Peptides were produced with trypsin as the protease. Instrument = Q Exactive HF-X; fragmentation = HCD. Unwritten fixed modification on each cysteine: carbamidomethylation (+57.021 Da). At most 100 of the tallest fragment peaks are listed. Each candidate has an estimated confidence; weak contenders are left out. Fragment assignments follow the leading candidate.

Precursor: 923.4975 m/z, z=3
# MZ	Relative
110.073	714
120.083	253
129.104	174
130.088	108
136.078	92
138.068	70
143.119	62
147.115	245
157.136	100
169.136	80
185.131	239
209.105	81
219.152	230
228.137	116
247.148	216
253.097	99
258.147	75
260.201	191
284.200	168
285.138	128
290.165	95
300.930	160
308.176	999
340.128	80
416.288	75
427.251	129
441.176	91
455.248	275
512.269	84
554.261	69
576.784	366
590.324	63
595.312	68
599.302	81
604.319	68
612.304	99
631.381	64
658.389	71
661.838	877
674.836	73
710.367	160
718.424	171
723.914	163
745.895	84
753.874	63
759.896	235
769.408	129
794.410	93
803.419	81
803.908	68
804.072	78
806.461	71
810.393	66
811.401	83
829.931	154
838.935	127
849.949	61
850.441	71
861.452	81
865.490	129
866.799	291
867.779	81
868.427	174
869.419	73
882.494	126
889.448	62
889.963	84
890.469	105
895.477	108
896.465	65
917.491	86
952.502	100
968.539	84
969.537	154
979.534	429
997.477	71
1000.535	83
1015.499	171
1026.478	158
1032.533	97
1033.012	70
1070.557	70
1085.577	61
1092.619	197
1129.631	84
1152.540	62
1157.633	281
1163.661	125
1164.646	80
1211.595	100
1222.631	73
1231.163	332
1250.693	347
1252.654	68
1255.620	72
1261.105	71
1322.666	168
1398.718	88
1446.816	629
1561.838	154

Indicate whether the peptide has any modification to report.
No, there is none to report.

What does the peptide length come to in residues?
Length: 27 residues.

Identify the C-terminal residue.
That is lysine (K).

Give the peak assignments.
147.115 -> y1 | 260.201 -> y2 | 416.288 -> y4 | 631.381 -> y6 | 718.424 -> y7 | 865.490 -> y8 | 979.534 -> y9 | 1092.619 -> y10 | 1163.661 -> y11 | 1250.693 -> y12 | 1446.816 -> y14 | 723.914 -> y14^2 | 1561.838 -> y15 | 849.949 -> y16^2 | 1000.535 -> y19^2 | 1157.633 -> y23^2 | 1231.163 -> y24^2 | 866.799 -> y25^3 | 890.469 -> y26^3 | 308.176 -> b3 | 455.248 -> b4 | 512.269 -> b5 | 599.302 -> b6 | 769.408 -> b8 | 882.494 -> b9 | 604.319 -> b12^2 | 1322.666 -> b13 | 661.838 -> b13^2 | 710.367 -> b14^2 | 759.896 -> b15^2 | 803.419 -> b16^2 | 838.935 -> b17^2 | 895.477 -> b18^2 | 952.502 -> b19^2 | 129.104 -> y1-H2O | 130.088 -> y1-NH3 | 1222.631 -> y24-NH3^2 | 290.165 -> b3-H2O | 595.312 -> b12-H2O^2 | 794.410 -> b16-H2O^2 | 829.931 -> b17-H2O^2 | 143.119 -> a2 | 427.251 -> a4 | 917.491 -> prec-H2O^3 | 157.136 -> int. AI-CO | 185.131 -> int. AI | 209.105 -> int. AH | 228.137 -> int. IN | 253.097 -> int. HD | 258.147 -> int. SGI | 284.200 -> int. GIL | 285.138 -> int. HF | 340.128 -> int. SHD | 441.176 -> int. TSHD | 110.073 -> imm(H) | 120.083 -> imm(F)

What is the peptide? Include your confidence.
VAHFGSGILTSHDPVSAINFSTNGVIK
Assignment confidence: confident
Not ruled out: -